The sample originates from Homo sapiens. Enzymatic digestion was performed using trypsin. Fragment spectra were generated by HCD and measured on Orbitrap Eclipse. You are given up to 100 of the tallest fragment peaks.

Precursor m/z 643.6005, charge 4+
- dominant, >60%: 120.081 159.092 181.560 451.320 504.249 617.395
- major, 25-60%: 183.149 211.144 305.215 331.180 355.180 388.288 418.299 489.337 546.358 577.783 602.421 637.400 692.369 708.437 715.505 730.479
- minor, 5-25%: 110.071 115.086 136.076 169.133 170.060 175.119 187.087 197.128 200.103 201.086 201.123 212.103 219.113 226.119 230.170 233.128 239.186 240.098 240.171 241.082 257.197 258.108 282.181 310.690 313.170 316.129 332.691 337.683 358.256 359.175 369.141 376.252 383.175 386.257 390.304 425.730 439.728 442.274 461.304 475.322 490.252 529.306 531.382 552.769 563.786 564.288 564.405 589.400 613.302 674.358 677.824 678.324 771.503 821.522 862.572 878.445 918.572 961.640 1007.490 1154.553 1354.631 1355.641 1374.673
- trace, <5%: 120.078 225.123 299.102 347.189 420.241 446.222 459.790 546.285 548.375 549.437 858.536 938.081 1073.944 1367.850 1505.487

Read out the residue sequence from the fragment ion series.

The precursor appears at m/z 643.6005 with charge 4+; its neutral mass is 2570.373 Da.

Take water plus a proton (19.018) as the start and read the y series from the C-terminus:
y1 451.320: +432.302 = K(+304.21)
y2 637.400: +186.080 = W
y3 708.437: +71.037 = A
y4 821.522: +113.085 = L/I
y5 918.572: +97.050 = P
Subtracting the last y ion from MH+: 1652.81 = a gap (residues unknown)

In the b series, reading runs from the N-terminus and begins at a proton (1.007):
b1 442.274: +441.267 = H with the terminal +304.21
b2 529.306: +87.032 = S
b3 692.369: +163.063 = Y
b4 878.445: +186.076 = W
b5 1007.490: +129.045 = E
b6 1154.553: +147.063 = F
b8 1354.631: +200.078 = maybe A + E, or C + P; order not shown

Between the cleavages of b 1354.631 and y 918.572, by the precursor mass: 299.18 = a gap (residues unknown)

What the steps support is [TMTpro]-HSYWEF[gap 200.078][gap 299.18]PLAWK[TMTpro]; they leave the rest open. L is written for L/I.

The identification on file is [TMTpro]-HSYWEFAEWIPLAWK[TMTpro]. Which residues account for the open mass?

- AE: calculated 200.080, observed 200.078
- WI: calculated 299.163, observed 299.18
Total: 2570.361 Da calculated, 2570.373 Da from the precursor.

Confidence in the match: almost certain, 99%
Identified fragments:
110.071: immonium H
120.081: immonium F
136.076: immonium Y
159.092: immonium W
282.181: internal PLA
305.215: intact tag
310.690: y2-NH3 2+
337.683: b3-H2O 2+
439.728: b4 2+
442.274: b1
451.320: y1
459.790: y5 2+
504.249: b5 2+
529.306: b2
577.783: b6 2+
613.302: b7 2+
637.400: y2
674.358: b3-H2O
677.824: b8 2+
678.324: b8 2+ isotope
692.369: b3
708.437: y3
821.522: y4
878.445: b4
918.572: y5
1007.490: b5
1154.553: b6
1354.631: b8
1355.641: b8 isotope